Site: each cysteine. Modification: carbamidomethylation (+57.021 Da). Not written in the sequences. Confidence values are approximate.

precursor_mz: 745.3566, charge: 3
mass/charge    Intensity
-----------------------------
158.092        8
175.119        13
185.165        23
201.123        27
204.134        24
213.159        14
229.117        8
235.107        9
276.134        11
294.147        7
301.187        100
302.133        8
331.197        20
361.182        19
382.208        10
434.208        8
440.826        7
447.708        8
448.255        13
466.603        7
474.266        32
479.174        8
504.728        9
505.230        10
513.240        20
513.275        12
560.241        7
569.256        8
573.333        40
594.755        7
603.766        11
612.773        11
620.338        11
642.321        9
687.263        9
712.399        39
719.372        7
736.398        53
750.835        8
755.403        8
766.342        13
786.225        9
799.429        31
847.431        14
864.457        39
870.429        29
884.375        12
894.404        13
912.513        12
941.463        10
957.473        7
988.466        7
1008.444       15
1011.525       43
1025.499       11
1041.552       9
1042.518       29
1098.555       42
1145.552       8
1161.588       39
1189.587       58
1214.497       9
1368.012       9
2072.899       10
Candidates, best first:
1. DIHRDEQNQSFQYVLGER (0.99)
Modifications: none
Theoretical neutral mass: 2233.0512 Da
Explained intensity: 37%
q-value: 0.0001
Precursor neutral mass: 2233.048 Da
Stretches of unproven order: D1-I2, H3-E6, G16-E17
Identified fragments: 736.398 (y6), 1011.525 (y8), 1098.555 (y9), 573.333 (y5), 864.457 (y7), 474.266 (y4), 201.123 (a2), 361.182 (y3), 1008.444 (b8), 847.431 (y7-NH3), 175.119 (y1), 766.342 (b6), 894.404 (b7), 505.230 (b8^2 M+1), 504.728 (b8^2), 447.708 (b7^2), 158.092 (y1-NH3), 229.117 (b2), 719.372 (y6-NH3), 560.241 (b9-NH3^2)

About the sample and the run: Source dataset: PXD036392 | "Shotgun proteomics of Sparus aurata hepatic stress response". The sample was sourced from Sparus aurata. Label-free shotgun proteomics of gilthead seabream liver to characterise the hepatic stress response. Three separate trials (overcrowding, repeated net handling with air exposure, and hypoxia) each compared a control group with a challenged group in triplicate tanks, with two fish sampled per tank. Sample conditions: material: liver; trial: overcrowding; time: 54 days. Digestion protease: trypsin. Which instrument? Q Exactive.